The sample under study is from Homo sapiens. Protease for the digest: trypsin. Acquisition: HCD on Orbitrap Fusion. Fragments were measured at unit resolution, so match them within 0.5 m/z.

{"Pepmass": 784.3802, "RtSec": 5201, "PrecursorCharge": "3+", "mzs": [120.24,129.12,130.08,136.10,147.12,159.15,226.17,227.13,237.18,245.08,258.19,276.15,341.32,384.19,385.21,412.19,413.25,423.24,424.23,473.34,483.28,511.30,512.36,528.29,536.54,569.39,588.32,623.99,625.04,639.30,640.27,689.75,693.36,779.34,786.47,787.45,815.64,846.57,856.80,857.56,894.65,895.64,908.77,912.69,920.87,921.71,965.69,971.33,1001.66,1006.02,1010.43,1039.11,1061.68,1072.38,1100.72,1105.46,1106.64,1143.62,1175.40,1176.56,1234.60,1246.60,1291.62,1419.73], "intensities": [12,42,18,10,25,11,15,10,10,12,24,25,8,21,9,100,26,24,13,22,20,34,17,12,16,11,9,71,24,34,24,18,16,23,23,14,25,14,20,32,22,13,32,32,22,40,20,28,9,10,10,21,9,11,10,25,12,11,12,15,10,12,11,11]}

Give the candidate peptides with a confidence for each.
(-17.03)-QYHVQFFGDAPERAWIFEK (99%)

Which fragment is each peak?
[(412.19, "b3"), (623.99, "y10++"), (129.12, "y1-H2O"), (639.30, "b5"), (511.30, "b4"), (908.77, "b15++"), (413.25, "b3 iso1"), (1105.46, "b9"), (815.64, "b14++"), (147.12, "y1"), (276.15, "y2"), (258.19, "y2-H2O or b2-NH3"), (423.24, "y3"), (786.47, "b6"), (920.87, "y15++"), (384.19, "a3"), (1039.11, "y17++"), (483.28, "a4"), (856.80, "y14++"), (1176.56, "b10"), (787.45, "b6 iso1"), (1106.64, "b9 iso1"), (1246.60, "y10"), (120.24, "immonium F"), (159.15, "immonium W"), (136.10, "immonium Y"), (588.32, "y9++")]